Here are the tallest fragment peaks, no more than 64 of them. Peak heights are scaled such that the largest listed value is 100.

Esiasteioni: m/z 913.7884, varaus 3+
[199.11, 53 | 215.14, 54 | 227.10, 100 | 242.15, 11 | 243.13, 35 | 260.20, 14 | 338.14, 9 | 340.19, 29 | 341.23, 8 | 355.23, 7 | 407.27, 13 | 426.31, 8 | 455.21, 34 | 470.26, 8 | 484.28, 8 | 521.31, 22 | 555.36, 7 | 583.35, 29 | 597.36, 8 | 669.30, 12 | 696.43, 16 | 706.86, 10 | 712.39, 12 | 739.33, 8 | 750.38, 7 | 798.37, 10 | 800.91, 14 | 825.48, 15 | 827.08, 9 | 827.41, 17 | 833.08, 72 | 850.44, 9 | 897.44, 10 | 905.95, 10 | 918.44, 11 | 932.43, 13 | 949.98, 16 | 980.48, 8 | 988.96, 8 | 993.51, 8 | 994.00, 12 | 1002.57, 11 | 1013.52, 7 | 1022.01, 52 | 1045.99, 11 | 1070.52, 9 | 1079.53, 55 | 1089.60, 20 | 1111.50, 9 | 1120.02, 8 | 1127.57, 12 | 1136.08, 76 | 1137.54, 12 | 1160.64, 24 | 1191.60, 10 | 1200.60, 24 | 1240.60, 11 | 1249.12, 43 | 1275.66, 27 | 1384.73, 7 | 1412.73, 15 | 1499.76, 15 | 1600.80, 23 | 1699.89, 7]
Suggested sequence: IEPELDGSAQVTSHDASTN(-nh3)GLINFIK
Confidence in the match: 70%
Fragment ions: 199.11 (internal EP-CO), 215.14 (a2+), 227.10 (internal EP), 243.13 (b2+), 260.20 (y2+), 340.19 (b3+), 407.27 (y3+), 455.21 (internal PELD), 521.31 (y4+), 706.86 (y13++), 750.38 (y14++), 800.91 (y15++), 833.08 (y24+++), 850.44 (y16++), 905.95 (y17-NH3++), 949.98 (y18++), 993.51 (y19++), 1002.57 (y9+), 1022.01 (y20++), 1070.52 (y21-H2O++), 1079.53 (y21++), 1089.60 (y10+), 1127.57 (y22-NH3++), 1136.08 (y22++), 1160.64 (y11+), 1191.60 (y23-H2O++), 1200.60 (y23++), 1240.60 (b12+), 1249.12 (y24++), 1275.66 (y12+), 1412.73 (y13+), 1499.76 (y14+), 1600.80 (y15+), 1699.89 (y16+)

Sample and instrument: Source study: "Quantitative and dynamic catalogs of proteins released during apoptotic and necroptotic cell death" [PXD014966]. Sample species: Homo sapiens. Sample conditions: time: 3 h; method: label-free. The protease here was trypsin. These are HCD spectra.